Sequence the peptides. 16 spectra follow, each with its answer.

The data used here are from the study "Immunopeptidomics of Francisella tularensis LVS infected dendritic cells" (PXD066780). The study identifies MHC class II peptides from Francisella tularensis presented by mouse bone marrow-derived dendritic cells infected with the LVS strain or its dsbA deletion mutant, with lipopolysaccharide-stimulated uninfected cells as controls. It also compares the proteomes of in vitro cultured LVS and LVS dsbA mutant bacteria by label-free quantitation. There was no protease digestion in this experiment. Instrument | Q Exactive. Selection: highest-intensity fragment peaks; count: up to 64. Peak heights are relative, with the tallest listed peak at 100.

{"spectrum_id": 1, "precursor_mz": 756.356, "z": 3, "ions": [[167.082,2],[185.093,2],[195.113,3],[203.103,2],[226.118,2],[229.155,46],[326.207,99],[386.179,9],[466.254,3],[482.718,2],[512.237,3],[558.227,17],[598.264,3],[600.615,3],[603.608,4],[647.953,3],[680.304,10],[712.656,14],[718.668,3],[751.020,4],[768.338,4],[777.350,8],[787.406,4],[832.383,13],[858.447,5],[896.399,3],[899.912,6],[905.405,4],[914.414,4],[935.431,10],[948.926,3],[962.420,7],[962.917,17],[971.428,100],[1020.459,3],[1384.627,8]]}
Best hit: NRDGDSYRSPWSNKYDPPL - 0.90
Share of listed intensity explained: 75%
Backbone bonds with an ion: 7 of 18
Protein: F-actin-capping protein subunit beta (Capzb, P47757)
Residues the ladder does not order: N1-D3, G4-D5, S6-R8, S9-N13, Y15-D16, P18-L19
Annotation: 971.428: b16++, 326.207: y3, 229.155: y2, 558.227: b5, 962.917: b16-NH3++, 832.383: b14++, 386.179: b3, 962.420: b16-H2O++, 905.405: b15-NH3++, 768.338: b13++, 195.113: PP internal, 482.718: b8++, 185.093: SP internal, 167.082: SP-H2O internal

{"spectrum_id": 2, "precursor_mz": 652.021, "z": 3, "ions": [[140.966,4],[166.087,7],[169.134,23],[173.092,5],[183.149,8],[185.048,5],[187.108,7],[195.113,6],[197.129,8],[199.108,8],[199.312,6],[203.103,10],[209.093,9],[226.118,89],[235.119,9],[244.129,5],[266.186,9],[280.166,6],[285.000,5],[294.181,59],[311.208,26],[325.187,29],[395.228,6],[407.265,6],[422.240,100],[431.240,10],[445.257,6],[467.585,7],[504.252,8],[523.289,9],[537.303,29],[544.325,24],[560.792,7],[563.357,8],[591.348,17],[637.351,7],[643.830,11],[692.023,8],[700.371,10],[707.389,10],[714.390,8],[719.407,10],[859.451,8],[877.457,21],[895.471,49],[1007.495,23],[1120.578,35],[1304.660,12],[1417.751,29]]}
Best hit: LPPHVYSTPQPSLPPVQP - 0.90
Share of listed intensity explained: 72%
Backbone bonds with an ion: 8 of 17
Protein: Protein PRRC1 (Prrc1, Q3UPH1)
Residues the ladder does not order: L1-H4, S7-T8, P9-Q10, P11-S12, P14-V16, Q17-P18
Annotation: 422.240: y4-H2O, 226.118: y2-H2O, 294.181: PPV internal, 895.471: b8, 1120.578: b10, 325.187: y3-H2O, 1417.751: b13, 537.303: y5, 544.325: b5, 877.457: b8-H2O, 591.348: PSLPPV internal, 1304.660: b12, 643.830: b12-H2O++, 707.389: b6, 700.371: b13-H2O++, 719.407: y7-H2O, 431.240: PPHV internal, 523.289: PQPSL internal, 183.149: a2, 560.792: b10++, 445.257: b4, 407.265: LPPV internal, 395.228: PSLP internal, 244.129: y2

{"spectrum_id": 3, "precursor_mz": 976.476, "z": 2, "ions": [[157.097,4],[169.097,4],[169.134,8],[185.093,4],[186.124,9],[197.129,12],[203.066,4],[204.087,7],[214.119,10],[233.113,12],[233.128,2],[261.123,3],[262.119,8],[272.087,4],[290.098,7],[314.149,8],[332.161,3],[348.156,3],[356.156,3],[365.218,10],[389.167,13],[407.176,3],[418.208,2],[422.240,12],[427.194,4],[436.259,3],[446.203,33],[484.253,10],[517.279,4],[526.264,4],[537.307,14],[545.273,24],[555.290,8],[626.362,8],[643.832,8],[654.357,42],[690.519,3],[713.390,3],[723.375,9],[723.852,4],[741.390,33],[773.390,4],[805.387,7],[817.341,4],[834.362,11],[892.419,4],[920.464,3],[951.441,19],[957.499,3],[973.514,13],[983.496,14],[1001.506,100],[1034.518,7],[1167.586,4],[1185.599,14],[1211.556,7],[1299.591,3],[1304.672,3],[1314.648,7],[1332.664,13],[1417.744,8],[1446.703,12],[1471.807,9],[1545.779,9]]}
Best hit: KGGPGSAVSPYPSFNVSSDV - 0.99
Share of listed intensity explained: 76%
Backbone bonds with an ion: 11 of 19
Protein: Annexin A1 (Anxa1, P10107)
Residues the ladder does not order: K1-G2, G3-S6, P10-Y11, P12-S13, D19-V20
Annotation: 1001.506: b11, 654.357: b8, 446.203: PSFN internal, 741.390: b9, 545.273: PSFNV internal, 951.441: y9, 983.496: b11-H2O, 1185.599: b13, 973.514: a11, 1332.664: b14, 389.167: y4-H2O, 233.113: y2, 1446.703: b15, 214.119: NV internal, 484.253: b6, 1545.779: b16, 186.124: b2, 723.375: b9-H2O, 555.290: b7, 262.119: FN internal, 626.362: a8, 314.149: PSF-H2O internal, 290.098: SSD internal, 1314.648: b14-H2O, 1211.556: y11, 185.093: SP internal, 723.852: b15++, 272.087: SSD-H2O internal, 157.097: SP-CO internal, 169.097: b2-NH3, 773.390: b16++, 1167.586: b13-H2O, 203.066: SD internal, 1304.672: a14, 332.161: PSF internal, 261.123: PY internal, 407.176: y4, 713.390: a9, 348.156: SPY internal, 233.128: PY-CO internal

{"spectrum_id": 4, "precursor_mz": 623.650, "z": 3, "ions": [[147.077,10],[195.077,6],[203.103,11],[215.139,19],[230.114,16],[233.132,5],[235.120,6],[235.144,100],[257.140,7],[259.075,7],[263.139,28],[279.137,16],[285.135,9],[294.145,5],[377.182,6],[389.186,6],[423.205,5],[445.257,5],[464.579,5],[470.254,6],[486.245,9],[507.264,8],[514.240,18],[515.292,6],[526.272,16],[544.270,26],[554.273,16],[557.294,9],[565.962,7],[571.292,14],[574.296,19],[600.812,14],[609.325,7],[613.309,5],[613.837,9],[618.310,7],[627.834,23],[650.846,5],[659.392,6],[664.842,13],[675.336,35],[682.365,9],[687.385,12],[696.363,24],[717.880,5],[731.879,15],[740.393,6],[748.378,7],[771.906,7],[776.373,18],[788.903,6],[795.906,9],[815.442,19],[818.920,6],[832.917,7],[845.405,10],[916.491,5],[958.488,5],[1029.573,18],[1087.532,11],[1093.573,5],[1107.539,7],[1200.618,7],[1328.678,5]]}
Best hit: YVTQFHPPHIEIQM[+15.9949]L - 0.90
Share of listed intensity explained: 46%
Backbone bonds with an ion: 6 of 14
Protein: Beta-2-microglobulin (B2m, P01887)
Residues the ladder does not order: Y1-V2, T3-H6, P7-H9, I10-E11, M14-L15
Annotation: 235.144: a2, 675.336: b11++, 263.139: b2, 574.296: PPHIE internal, 215.139: y2-CH4SO, 776.373: b6, 1029.573: y9-CH4SO, 514.240: TQFH internal, 554.273: b9++, 279.137: y2, 731.879: b12++, 687.385: PPHIEI internal, 795.906: b13++, 748.378: a6, 1107.539: b9, 389.186: y3-H2O, 377.182: TQF internal, 445.257: PPHI internal, 1093.573: y9

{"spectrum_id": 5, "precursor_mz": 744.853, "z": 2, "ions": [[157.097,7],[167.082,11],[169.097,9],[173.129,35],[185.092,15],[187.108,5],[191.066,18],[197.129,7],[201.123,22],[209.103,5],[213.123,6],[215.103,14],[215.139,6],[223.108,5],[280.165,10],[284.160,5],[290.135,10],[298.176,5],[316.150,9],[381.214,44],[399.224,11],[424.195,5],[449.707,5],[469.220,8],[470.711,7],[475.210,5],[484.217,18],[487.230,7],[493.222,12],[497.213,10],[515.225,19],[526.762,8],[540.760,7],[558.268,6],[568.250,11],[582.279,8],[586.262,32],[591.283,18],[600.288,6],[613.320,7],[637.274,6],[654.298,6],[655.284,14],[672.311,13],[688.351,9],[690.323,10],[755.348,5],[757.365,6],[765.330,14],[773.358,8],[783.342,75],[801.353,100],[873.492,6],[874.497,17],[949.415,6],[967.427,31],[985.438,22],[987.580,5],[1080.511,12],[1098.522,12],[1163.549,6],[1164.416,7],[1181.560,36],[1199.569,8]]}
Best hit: ETFHASQPSLTVDG - 0.99
Share of listed intensity explained: 76%
Backbone bonds with an ion: 8 of 13
Protein: Mothers against decapentaplegic homolog 2 (Smad2, Q62432)
Residues the ladder does not order: E1-H4, S6-Q7, D13-G14
Annotation: 801.353: b7, 783.342: b7-H2O, 1181.560: b11-H2O, 173.129: SL-CO internal, 586.262: b5, 967.427: b9-H2O, 985.438: b9, 201.123: SL internal, 515.225: b4, 191.066: y2, 591.283: b11-H2O++, 484.217: b9-H2O++, 185.092: PS internal, 215.103: VD internal, 655.284: b6-H2O, 493.222: b9++, 1080.511: b10-H2O, 1098.522: b10, 167.082: PS-H2O internal, 568.250: b5-H2O, 399.224: PSLT internal, 497.213: b4-H2O, 290.135: y3, 280.165: PSL-H2O internal, 688.351: y7, 316.150: TVD internal, 1199.569: b11, 773.358: a7, 613.320: PSLTVD internal, 157.097: PS-CO internal, 487.230: a4, 540.760: b10-H2O++, 197.129: LT-H2O internal, 600.288: b11++, 215.139: LT internal, 558.268: a5, 298.176: PSL internal, 209.103: HA internal, 449.707: b8++, 187.108: VD-CO internal, 424.195: HASQ internal

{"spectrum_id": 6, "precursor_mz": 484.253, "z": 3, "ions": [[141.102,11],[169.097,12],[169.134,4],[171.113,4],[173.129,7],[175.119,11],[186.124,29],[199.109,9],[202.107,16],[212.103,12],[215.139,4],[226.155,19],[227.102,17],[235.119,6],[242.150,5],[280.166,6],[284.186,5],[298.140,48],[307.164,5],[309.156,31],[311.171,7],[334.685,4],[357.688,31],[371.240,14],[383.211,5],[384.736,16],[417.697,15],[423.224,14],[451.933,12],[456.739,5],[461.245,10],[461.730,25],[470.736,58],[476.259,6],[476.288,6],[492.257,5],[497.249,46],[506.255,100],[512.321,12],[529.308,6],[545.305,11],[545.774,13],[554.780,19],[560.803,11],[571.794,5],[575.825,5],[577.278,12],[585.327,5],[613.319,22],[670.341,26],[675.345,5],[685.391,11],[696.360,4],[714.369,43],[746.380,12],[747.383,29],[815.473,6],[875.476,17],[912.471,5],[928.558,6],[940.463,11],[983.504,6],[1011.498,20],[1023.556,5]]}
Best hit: RATFHTPEAPPNL - 0.99
Share of listed intensity explained: 60%
Backbone bonds with an ion: 6 of 12
Residues the ladder does not order: R1-F4, P7-E8, P11-L13
Annotation: 506.255: b9++, 470.736: b8++, 298.140: PEA internal, 497.249: b9-H2O++, 714.369: b6, 309.156: PPN internal, 357.688: b6++, 461.730: b8-H2O++, 613.319: b5, 1011.498: b9, 554.780: b10++, 227.102: PE internal, 423.224: y4-NH3, 545.774: b10-H2O++, 169.097: AP internal, 212.103: PN internal, 940.463: b8, 141.102: AP-CO internal, 199.109: TP internal, 983.504: a9, 476.259: b4, 307.164: b5++, 585.327: a5, 912.471: a8, 171.113: TP-CO internal, 696.360: b6-H2O

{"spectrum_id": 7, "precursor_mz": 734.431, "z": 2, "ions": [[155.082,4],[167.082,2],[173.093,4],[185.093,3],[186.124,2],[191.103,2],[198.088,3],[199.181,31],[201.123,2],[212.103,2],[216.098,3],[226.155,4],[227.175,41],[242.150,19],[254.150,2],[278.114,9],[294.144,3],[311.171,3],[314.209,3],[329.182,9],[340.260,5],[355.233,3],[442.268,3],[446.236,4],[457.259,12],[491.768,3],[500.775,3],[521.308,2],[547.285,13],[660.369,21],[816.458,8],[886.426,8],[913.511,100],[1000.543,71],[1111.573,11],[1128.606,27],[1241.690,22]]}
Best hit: LLLQSPGVLTAARE - 0.99
Share of listed intensity explained: 93%
Backbone bonds with an ion: 8 of 13
Protein: Protein EVI2A (Evi2a, P20934)
Residues the ladder does not order: G7-V8, A11-E14
Annotation: 913.511: y9, 1000.543: y10, 227.175: b2, 199.181: a2, 1128.606: y11, 1241.690: y12, 660.369: y6, 242.150: LQ internal, 547.285: y5, 457.259: y9++, 1111.573: y11-NH3, 329.182: LQS internal, 816.458: y8, 340.260: b3, 173.093: TA internal, 155.082: PG internal, 446.236: y4, 314.209: VLT internal, 216.098: QS internal, 500.775: y10++, 185.093: SP internal, 491.768: y10-H2O++, 355.233: LLQ internal, 442.268: LLQS internal, 311.171: LQS-H2O internal, 198.088: QS-H2O internal, 254.150: PGV internal, 167.082: SP-H2O internal

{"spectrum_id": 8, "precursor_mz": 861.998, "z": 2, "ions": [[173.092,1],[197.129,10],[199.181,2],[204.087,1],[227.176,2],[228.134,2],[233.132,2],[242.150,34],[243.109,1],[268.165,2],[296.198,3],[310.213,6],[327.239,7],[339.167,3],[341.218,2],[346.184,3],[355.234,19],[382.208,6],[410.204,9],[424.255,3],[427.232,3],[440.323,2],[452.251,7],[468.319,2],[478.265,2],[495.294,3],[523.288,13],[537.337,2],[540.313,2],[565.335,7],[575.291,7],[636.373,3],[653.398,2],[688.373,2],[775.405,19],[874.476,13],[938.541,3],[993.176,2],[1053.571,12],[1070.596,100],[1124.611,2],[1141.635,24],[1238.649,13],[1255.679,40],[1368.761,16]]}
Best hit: GALLLNAPVVSITQGRN - 0.99
Share of listed intensity explained: 85%
Backbone bonds with an ion: 10 of 16
Protein: L-amino-acid oxidase (Il4i1, O09046)
Residues the ladder does not order: G1-L3, P8-V9, T13-Q14, G15-N17
Annotation: 1070.596: y10, 1255.679: y12, 242.150: b3, 1141.635: y11, 775.405: y7, 355.234: b4, 1368.761: y13, 874.476: y8, 1238.649: y12-NH3, 1053.571: y10-NH3, 197.129: PV internal, 327.239: a4, 575.291: y5, 565.335: b6-NH3, 382.208: NAPV internal, 346.184: y3, 636.373: b7-NH3, 296.198: PVV internal, 228.134: LN internal, 1124.611: y11-NH3, 341.218: LLN internal, 440.323: a5, 653.398: b7, 688.373: y6, 468.319: b5, 478.265: y9-H2O++, 227.176: LL internal, 199.181: LL-CO internal, 268.165: APV internal

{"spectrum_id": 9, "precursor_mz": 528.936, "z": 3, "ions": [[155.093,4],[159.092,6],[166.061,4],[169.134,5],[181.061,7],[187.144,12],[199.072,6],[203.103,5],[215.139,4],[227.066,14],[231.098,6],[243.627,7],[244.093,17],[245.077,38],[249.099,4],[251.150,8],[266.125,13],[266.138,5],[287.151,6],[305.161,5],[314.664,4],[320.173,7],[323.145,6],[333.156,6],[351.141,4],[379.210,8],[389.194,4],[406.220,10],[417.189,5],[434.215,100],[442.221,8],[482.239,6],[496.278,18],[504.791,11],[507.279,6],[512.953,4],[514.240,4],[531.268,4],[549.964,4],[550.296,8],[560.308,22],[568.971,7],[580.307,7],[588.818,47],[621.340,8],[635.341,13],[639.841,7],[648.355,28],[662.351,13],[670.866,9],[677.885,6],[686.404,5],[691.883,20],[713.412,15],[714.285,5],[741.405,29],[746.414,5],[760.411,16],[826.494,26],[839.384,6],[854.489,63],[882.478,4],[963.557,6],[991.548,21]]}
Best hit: RYNPPIIHQGFQD - 0.99
Share of listed intensity explained: 65%
Backbone bonds with an ion: 10 of 12
Protein: C-C motif chemokine 6 (Ccl6, P27784)
Residues the ladder does not order: R1-Y2, Q12-D13
Annotation: 434.215: b3, 854.489: b7, 588.818: b10++, 245.077: y2-NH3, 741.405: b6, 826.494: a7, 560.308: b9++, 991.548: b8, 496.278: b8++, 244.093: y2-H2O, 713.412: a6, 662.351: b11++, 266.125: HQ internal, 406.220: a3, 251.150: IH internal, 379.210: IHQ internal, 580.307: b10-NH3++, 320.173: b2, 333.156: QGF internal, 963.557: a8, 323.145: HQG internal, 417.189: b3-NH3, 266.138: b4++, 686.404: PPIIHQ internal, 714.285: y6-NH3, 531.268: b4, 314.664: b5++, 514.240: b4-NH3

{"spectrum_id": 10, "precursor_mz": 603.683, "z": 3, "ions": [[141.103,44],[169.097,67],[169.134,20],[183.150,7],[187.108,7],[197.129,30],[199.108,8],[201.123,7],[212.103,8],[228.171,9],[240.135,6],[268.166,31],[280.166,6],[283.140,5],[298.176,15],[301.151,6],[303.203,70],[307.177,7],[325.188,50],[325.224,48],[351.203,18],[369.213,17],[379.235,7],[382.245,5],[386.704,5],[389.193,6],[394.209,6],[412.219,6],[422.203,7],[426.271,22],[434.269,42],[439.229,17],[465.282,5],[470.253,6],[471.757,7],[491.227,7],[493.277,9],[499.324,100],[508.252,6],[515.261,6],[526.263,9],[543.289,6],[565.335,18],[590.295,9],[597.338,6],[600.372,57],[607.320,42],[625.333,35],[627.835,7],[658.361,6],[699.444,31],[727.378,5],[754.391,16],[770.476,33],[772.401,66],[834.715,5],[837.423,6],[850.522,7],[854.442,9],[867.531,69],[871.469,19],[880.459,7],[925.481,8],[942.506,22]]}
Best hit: NPLNSVFVAPAVTPVKGV - 0.99
Share of listed intensity explained: 89%
Backbone bonds with an ion: 13 of 17
Protein: Cyclic GMP-AMP phosphodiesterase SMPDL3A (Smpdl3a, P70158)
Residues the ladder does not order: N1-P2, P14-V15, K16-V18
Annotation: 499.324: y5, 303.203: y3, 867.531: y9, 169.097: AP internal, 772.401: b7, 600.372: y6, 325.188: b3, 325.224: PVK internal, 141.103: AP-CO internal, 607.320: b6-H2O, 434.269: y9++, 625.333: b6, 770.476: y8, 268.166: VAP internal, 699.444: y7, 197.129: PV internal, 942.506: b9, 426.271: TPVK internal, 169.134: PV-CO internal, 871.469: b8, 565.335: PAVTPV internal, 439.229: b4, 369.213: PAVT internal, 754.391: b7-H2O, 298.176: VTP internal, 854.442: b8-NH3, 526.263: b5, 228.171: VK internal, 199.108: TP internal, 925.481: b9-NH3, 212.103: b2, 187.108: SV internal, 422.203: b4-NH3, 307.177: b3-H2O, 201.123: VT internal, 280.166: VTP-H2O internal, 508.252: b5-H2O, 412.219: PLNS internal, 658.361: PLNSVF internal, 301.151: NSV internal, 597.338: a6, 240.135: APA internal, 283.140: NSV-H2O internal, 382.245: PVKG internal

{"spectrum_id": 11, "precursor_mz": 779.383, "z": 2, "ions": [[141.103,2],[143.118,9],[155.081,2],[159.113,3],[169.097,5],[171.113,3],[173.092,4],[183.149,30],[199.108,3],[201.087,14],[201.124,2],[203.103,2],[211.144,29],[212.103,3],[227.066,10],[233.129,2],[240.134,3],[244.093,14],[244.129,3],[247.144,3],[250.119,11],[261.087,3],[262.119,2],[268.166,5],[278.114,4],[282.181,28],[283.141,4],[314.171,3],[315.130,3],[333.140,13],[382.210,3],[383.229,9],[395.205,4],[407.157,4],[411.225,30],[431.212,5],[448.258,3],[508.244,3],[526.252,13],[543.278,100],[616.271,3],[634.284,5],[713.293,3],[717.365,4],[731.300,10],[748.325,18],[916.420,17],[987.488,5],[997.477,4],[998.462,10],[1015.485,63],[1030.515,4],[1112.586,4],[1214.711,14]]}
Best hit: KDQDFNPAVPLAEN - 0.90
Share of listed intensity explained: 82%
Backbone bonds with an ion: 6 of 13
Protein: Prothrombin (F2, P00735)
Residues the ladder does not order: K1-D2, Q3-F5, P7-A8, P10-L11, A12-N14
Annotation: 543.278: y5, 1015.485: b9, 183.149: PL-CO internal, 411.225: PLAE internal, 211.144: PL internal, 282.181: PLA internal, 748.325: b6, 916.420: b8, 244.093: y2-H2O, 201.087: AE internal, 333.140: y3, 526.252: y5-NH3, 998.462: b9-NH3, 731.300: b6-NH3, 143.118: AV-CO internal, 169.097: PA internal, 634.284: b5, 268.166: PAV internal, 987.488: a9, 173.092: AE-CO internal, 283.141: NPA internal, 997.477: b9-H2O, 212.103: NP internal, 508.244: b9++, 616.271: b5-H2O, 314.171: LAE internal, 171.113: AV internal, 315.130: y3-H2O, 382.210: NPAV internal, 244.129: b2, 262.119: FN internal, 141.103: PA-CO internal

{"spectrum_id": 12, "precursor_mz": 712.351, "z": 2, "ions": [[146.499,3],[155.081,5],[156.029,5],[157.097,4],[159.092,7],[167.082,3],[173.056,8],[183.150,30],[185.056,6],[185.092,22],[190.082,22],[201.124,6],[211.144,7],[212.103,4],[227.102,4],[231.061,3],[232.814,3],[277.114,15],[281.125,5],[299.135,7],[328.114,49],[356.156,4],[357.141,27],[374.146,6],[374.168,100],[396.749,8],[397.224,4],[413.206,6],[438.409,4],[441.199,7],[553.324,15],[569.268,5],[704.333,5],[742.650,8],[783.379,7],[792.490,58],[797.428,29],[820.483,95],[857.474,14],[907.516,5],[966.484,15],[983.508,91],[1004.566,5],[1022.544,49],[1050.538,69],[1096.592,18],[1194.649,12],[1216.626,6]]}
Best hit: DDPIWRGPLPSNG - 0.99
Share of listed intensity explained: 71%
Backbone bonds with an ion: 8 of 12
Protein: Cytoplasmic FMR1-interacting protein 1 (Cyfip1, Q7TMB8)
Residues the ladder does not order: G7-L9, N12-G13
Annotation: 374.168: y4, 983.508: y9, 1050.538: b9, 1022.544: a9, 328.114: b3, 183.150: PI-CO internal, 797.428: y8, 357.141: y4-NH3, 185.092: PS internal, 190.082: y2, 1096.592: y10, 553.324: PIWR internal, 966.484: y9-NH3, 277.114: y3, 173.056: y2-NH3, 159.092: Imm-W, 211.144: PI internal, 441.199: b4, 299.135: PSN internal, 783.379: b6, 413.206: a4, 281.125: PSN-H2O internal, 155.081: GP internal, 157.097: PS-CO internal, 356.156: y4-H2O, 397.224: PIW internal, 231.061: b2, 167.082: PS-H2O internal

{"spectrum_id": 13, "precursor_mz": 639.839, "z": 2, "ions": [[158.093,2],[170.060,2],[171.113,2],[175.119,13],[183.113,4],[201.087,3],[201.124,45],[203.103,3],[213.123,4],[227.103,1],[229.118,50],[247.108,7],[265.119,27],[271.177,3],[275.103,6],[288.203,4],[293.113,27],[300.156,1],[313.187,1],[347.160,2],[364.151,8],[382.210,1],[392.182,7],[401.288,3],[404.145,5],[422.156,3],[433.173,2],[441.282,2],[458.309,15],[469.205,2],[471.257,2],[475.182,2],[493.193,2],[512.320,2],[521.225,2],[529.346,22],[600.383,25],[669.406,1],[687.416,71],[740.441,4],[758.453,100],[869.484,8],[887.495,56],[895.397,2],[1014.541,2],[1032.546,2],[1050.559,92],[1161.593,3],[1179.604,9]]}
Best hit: VEYEASAAGLIR - 0.99
Share of listed intensity explained: 94%
Backbone bonds with an ion: 11 of 11
Protein: Dipeptidyl peptidase 3 (Dpp3, Q99KK7)
Residues the ladder does not order: none
Annotation: 758.453: y8, 1050.559: y10, 687.416: y7, 887.495: y9, 229.118: b2, 201.124: a2, 265.119: EY-CO internal, 293.113: EY internal, 600.383: y6, 529.346: y5, 458.309: y4, 175.119: y1, 1179.604: y11, 869.484: y9-H2O, 364.151: YEA internal, 392.182: b3, 275.103: EY-H2O internal, 404.145: EYE-H2O internal, 740.441: y8-H2O, 288.203: y2, 422.156: EYE internal, 1161.593: y11-H2O, 271.177: y2-NH3, 201.087: EA internal, 401.288: y3, 521.225: b4, 1032.546: y10-H2O, 441.282: y4-NH3, 158.093: y1-NH3, 512.320: y5-NH3, 171.113: GL internal, 493.193: EYEA internal, 669.406: y7-H2O, 313.187: AAGL internal

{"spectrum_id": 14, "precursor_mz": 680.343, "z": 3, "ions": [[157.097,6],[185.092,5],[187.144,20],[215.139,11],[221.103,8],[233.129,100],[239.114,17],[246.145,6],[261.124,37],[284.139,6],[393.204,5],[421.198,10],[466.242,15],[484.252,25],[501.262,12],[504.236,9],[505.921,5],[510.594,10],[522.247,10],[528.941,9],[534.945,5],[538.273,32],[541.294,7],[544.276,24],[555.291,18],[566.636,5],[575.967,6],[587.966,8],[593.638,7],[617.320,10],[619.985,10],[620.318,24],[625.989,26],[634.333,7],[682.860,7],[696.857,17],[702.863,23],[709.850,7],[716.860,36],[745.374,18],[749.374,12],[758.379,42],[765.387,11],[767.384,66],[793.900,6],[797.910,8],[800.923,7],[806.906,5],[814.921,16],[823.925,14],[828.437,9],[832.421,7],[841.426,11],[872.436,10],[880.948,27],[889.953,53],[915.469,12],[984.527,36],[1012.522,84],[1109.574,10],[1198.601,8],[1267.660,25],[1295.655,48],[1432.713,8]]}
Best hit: YPPSGPTYRGPVPWHTIN - 0.90
Share of listed intensity explained: 37%
Backbone bonds with an ion: 7 of 17
Protein: Acid ceramidase (Asah1, Q9WV54)
Residues the ladder does not order: G5-V12, P13-W14, H15-T16, I17-N18
Annotation: 233.129: a2, 767.384: y6, 889.953: y16++, 261.124: b2, 880.948: y16-H2O++, 625.989: y17+++, 484.252: y4, 466.242: y4-H2O, 749.374: y6-H2O, 841.426: y15++, 522.247: PWHT internal, 617.320: PVPWH internal, 421.198: PWH internal, 797.910: y14++, 593.638: y16+++, 832.421: y15-H2O++, 246.145: y2

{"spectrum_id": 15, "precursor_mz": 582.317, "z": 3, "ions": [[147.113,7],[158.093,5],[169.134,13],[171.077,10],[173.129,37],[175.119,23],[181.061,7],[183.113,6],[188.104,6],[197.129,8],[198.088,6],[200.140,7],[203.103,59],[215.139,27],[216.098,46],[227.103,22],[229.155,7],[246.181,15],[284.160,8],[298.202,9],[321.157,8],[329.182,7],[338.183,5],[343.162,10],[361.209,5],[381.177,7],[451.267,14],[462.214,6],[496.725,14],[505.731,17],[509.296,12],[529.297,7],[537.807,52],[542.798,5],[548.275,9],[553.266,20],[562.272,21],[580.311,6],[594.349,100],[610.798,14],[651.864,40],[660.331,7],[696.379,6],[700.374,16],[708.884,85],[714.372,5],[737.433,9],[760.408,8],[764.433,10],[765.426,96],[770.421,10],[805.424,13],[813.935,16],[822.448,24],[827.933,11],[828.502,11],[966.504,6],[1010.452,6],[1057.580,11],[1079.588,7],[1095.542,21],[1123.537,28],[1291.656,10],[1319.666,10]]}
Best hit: TNLNDLGPRALEIYR - 0.99
Share of listed intensity explained: 53%
Backbone bonds with an ion: 12 of 14
Protein: Disintegrin and metalloproteinase domain-containing protein 8 (Adam8, Q05910)
Residues the ladder does not order: P8-R9, A10-L11
Annotation: 594.349: y10++, 765.426: y13++, 708.884: y12++, 537.807: y9++, 216.098: b2, 651.864: y11++, 822.448: y14++, 175.119: y1, 700.374: y12-NH3++, 813.935: y14-NH3++, 451.267: y3, 509.296: y8++, 1057.580: y9-NH3, 764.433: y6, 343.162: LND internal, 321.157: y2-NH3, 529.297: y9-NH3++, 329.182: b3, 188.104: a2, 198.088: b2-H2O, 580.311: y4, 338.183: y2, 158.093: y1-NH3

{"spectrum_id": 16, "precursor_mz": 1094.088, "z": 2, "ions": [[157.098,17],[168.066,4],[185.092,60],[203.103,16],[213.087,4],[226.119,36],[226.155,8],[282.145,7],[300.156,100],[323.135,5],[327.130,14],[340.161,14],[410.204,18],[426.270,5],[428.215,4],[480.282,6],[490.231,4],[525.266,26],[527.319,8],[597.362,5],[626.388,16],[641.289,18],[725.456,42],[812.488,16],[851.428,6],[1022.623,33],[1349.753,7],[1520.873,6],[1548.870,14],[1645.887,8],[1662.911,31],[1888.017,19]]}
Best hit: KPTVTVVSPLPNDSINPQPSP - 0.99
Share of listed intensity explained: 91%
Backbone bonds with an ion: 12 of 20
Protein: Protein EVI2B (Evi2b, Q8VD58)
Residues the ladder does not order: K1-P2, T3-V4, P9-L10, P11-I15, S20-P21
Annotation: 300.156: y3, 185.092: y2-H2O, 725.456: b7, 226.119: PQ internal, 1022.623: b10, 1662.911: b16, 525.266: y5, 1888.017: b18, 410.204: y4-H2O, 641.289: PNDSIN internal, 626.388: b6, 812.488: b8, 203.103: y2, 340.161: NPQ internal, 327.130: PND internal, 1548.870: b15, 527.319: b5, 1645.887: b16-NH3, 226.155: b2, 282.145: y3-H2O, 1520.873: a15, 426.270: b4, 597.362: PTVTVV internal, 428.215: y4